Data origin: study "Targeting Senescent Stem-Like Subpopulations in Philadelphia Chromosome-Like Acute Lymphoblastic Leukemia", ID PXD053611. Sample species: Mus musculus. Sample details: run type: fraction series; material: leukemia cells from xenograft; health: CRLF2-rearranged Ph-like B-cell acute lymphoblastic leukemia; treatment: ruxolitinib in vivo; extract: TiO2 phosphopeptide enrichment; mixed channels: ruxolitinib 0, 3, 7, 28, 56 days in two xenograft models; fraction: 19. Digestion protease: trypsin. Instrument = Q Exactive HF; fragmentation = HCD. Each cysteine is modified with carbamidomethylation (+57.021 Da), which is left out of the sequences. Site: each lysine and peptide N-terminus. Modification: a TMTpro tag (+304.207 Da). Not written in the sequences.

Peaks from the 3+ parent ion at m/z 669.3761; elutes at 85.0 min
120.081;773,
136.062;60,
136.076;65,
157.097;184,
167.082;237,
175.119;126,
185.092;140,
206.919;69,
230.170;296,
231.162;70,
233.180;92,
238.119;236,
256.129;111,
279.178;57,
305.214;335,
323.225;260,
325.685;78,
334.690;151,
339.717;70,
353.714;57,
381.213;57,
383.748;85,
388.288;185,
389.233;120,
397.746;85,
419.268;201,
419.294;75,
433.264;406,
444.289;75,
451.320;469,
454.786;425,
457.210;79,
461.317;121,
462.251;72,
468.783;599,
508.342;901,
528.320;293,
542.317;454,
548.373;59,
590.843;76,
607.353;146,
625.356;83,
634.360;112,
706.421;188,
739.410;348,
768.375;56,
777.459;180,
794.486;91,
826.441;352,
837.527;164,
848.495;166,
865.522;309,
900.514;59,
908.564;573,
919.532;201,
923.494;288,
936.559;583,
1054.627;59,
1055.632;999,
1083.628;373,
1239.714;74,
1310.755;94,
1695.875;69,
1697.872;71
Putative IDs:
1) RYVAAAFPSACGK - 99%
Matched intensity: 78%
Bond coverage: 10 of 12
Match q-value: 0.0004
Protein match: Phosphoenolpyruvate carboxykinase [GTP], mitochondrial (Pck2, Q8BH04)
Position in protein: 296-308
Observed mass: 2005.106 Da
Order not shown by the fragments: Y2-A4
Fragment assignments: 451.320 y1, 508.342 y2, 334.690 y3++, 739.410 y4, 826.441 y5, 923.494 y6, 462.251 y6++, 461.317 b1, 231.162 b1++, 794.486 b4, 397.746 b4++, 865.522 b5, 433.264 b5++, 936.559 b6, 468.783 b6++, 1083.628 b7, 542.317 b7++, 590.843 b8++, 634.360 b9++, 607.353 b2-NH3, 706.421 b3-NH3, 353.714 b3-NH3++, 777.459 b4-NH3, 389.233 b4-NH3++, 848.495 b5-NH3, 919.532 b6-NH3, 625.356 b9-H2O++, 837.527 a5, 908.564 a6, 1055.632 a7, 157.097 internal PS-CO, 167.082 internal PS-H2O, 185.092 internal PS, 238.119 internal PSA-H2O, 256.129 internal PSA, 120.081 immonium F, 136.076 immonium Y, 305.214 whole tag